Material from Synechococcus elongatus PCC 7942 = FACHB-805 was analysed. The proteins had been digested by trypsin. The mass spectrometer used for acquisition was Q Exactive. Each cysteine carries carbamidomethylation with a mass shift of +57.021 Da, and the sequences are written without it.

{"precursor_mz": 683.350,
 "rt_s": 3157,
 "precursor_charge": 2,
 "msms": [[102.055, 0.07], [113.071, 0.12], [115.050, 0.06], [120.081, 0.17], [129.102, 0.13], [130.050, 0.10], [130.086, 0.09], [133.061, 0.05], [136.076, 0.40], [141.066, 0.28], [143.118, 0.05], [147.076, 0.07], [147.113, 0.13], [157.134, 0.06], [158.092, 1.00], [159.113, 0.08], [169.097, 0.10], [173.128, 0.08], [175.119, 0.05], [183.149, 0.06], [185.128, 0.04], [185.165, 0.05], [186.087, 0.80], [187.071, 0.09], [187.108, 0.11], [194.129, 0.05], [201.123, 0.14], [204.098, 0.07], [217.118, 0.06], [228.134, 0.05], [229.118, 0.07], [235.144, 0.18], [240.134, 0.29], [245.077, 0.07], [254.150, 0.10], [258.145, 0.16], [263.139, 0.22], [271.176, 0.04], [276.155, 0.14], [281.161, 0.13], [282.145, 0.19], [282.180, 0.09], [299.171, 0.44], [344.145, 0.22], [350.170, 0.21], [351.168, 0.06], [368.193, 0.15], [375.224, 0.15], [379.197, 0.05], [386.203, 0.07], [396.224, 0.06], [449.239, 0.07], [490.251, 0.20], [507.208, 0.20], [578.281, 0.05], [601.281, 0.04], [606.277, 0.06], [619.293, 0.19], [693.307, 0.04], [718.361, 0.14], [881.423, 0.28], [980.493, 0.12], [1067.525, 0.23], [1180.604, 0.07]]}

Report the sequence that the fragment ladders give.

Precursor (2+) at m/z 683.350: neutral mass 1364.685 Da.

Starting from water plus a proton (19.018), the y series reads from the C-terminus:
y1 147.113: +128.095 = K
y2 276.155: +129.042 = E
y3 375.224: +99.069 = V
y4 490.251: +115.027 = D
y5 619.293: +129.042 = E
y6 718.361: +99.068 = V
y7 881.423: +163.062 = Y
y8 980.493: +99.070 = V
y9 1067.525: +87.032 = S
y10 1180.604: +113.079 = L/I
Going from the last y ion to the whole peptide (MH+): 185.09 = a gap, perhaps A + N, or G + Q

We read the b series from the N-terminus, starting from a proton (1.007):
b2 186.087: +185.080 = a gap, perhaps A + N, or G + Q
b3 299.171: +113.084 = L/I
b4 386.203: +87.032 = S

Together the steps give <185.080>LSVYVEDVEK, with each open stretch written as its mass. I and L are not distinguished.

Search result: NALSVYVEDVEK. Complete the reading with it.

185.080 Da is NA, whose residues add up to 185.080.
The whole peptide comes to 1364.682 Da, against 1364.685 measured.

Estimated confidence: almost certain
Explained peaks:
147.113  y1
276.155  y2
375.224  y3
490.251  y4
619.293  y5
718.361  y6
881.423  y7
980.493  y8
1067.525  y9
1180.604  y10
186.087  b2
299.171  b3
386.203  b4
129.102  y1-H2O
130.086  y1-NH3
258.145  y2-H2O
601.281  y5-H2O
351.168  y6-NH3++
281.161  b3-H2O
282.145  b3-NH3
368.193  b4-H2O
158.092  a2
271.176  a3
157.134  internal AL-CO
159.113  internal SV-CO
169.097  internal SV-H2O
173.128  internal LS-CO
185.128  internal AL
187.108  internal SV
201.123  internal LS
229.118  internal VE
235.144  internal VY-CO
245.077  internal ED
263.139  internal VY
344.145  internal VED
350.170  internal SVY
449.239  internal SVYV
507.208  internal YVED
102.055  imm. E
136.076  imm. Y